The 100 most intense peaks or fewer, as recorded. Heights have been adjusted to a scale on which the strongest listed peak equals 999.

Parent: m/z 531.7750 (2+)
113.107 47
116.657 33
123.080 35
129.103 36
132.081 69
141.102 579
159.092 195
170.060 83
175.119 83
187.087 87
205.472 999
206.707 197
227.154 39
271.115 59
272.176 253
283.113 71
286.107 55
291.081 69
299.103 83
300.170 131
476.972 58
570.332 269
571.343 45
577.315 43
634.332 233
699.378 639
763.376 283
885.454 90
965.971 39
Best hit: IWEGAAM[Oxidation]IR
Chance of being right: 0.99
Matched intensity: 45% | Bonds covered: 4 of 8 | Source protein: Pyridoxal 5'-phosphate synthase subunit PdxS (pdxS, Q8U0Q6) | Taxon: Pyrococcus furiosus | Measured neutral mass: 1061.535 Da | Residues whose order the peaks leave open: I1-W2, A5-I8
Fragment matches: 175.119 -> y1; 577.315 -> y5; 634.332 -> y6; 763.376 -> y7; 300.170 -> b2; 570.332 -> y6-CH4SO; 699.378 -> y7-CH4SO; 885.454 -> y8-CH4SO; 272.176 -> a2; 159.092 -> immonium W

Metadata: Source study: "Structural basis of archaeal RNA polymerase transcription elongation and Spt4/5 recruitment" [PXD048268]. Sample from Pyrococcus furiosus. The peptides come from proteins digested with trypsin. The mass spectrometer was Q Exactive HF.